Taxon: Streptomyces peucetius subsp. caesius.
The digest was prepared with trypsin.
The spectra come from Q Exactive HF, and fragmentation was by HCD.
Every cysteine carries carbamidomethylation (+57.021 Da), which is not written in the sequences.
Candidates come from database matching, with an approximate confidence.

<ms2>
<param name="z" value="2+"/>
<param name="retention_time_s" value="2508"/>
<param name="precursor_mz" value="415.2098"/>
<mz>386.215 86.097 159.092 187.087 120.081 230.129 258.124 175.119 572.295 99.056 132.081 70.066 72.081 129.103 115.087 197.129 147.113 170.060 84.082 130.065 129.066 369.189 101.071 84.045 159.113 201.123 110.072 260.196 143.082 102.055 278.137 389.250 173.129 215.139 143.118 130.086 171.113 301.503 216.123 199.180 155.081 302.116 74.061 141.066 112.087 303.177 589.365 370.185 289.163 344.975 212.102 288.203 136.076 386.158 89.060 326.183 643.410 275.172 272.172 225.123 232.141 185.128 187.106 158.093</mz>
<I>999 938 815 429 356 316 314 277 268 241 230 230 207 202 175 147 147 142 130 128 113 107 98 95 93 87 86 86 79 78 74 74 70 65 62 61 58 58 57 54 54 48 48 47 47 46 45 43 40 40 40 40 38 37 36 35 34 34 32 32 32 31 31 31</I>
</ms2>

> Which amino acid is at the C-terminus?
Arginine [R].

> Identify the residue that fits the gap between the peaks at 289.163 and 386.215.
A difference of 97.052 is observed; it matches proline (P), residue mass 97.053.

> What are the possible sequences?
AWWPGGR 99%

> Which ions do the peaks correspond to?
P immonium at 70.066, R-NH3 immonium at 112.087, y1-NH3 at 158.093, W immonium at 159.092, y1 at 175.119, int(PGG) at 212.102, a2 at 230.129, y2 at 232.141, b2 at 258.124, y5-NH3++ at 278.137, y3 at 289.163, y4-NH3 at 369.189, y4 at 386.215, y5 at 572.295

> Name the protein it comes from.
MMPL family transporter (OGH68_27535, A0ABY6ICW7), residues 688 to 694.